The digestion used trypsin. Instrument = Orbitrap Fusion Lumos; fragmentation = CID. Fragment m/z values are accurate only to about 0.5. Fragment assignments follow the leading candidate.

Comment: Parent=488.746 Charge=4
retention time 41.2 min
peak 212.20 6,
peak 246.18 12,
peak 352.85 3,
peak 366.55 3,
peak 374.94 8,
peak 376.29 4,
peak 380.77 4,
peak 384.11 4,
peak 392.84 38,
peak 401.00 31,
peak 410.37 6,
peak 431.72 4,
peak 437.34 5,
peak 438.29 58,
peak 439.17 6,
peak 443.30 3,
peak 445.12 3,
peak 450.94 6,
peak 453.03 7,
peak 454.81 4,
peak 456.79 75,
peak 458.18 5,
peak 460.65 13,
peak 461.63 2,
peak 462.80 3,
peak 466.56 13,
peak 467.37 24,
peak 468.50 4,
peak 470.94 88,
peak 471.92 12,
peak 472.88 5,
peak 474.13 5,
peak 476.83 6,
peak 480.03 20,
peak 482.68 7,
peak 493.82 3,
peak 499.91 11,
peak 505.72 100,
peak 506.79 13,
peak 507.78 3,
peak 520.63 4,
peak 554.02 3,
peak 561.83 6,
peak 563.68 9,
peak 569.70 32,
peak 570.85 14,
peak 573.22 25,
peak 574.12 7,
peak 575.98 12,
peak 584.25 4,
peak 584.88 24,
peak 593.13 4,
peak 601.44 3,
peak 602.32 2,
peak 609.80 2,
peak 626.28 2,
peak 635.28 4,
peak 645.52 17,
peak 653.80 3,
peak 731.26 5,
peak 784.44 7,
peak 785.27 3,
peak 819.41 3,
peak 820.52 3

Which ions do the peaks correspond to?
| m/z | ion |
|---|---|
| 246.18 | y2 +AR |
| 784.44 | y7 |
| 392.84 | y7++ |
| 645.52 | y12++ |
| 505.72 | y14+++ +PQ |
| 438.29 | b2 +(tmt)-AH |
| 584.88 | b9++ |
| 569.70 | b14+++ |
| 575.98 | b9-H2O++ |
| 410.37 | a2 |
| 573.22 | y10++ or y5 |
| 439.17 | b2 iso1 |
| 785.27 | y7 iso1 |

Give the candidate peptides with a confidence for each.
{"(tmt)-AHPQGSHSHPNPTEAR": "98%"}

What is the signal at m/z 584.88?
m/z 584.88: b9++, the first 9 residues (AHPQGSHSH), charge 2+.

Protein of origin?
WD repeat and FYVE domain-containing protein 3 (Wdfy3, A0A8I6A7K7), residues 3359 to 3374 (not unique: other genes encoding it, 1).

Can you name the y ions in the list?
y2, y7, y12 and y14.

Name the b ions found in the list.
b2, b9 and b14.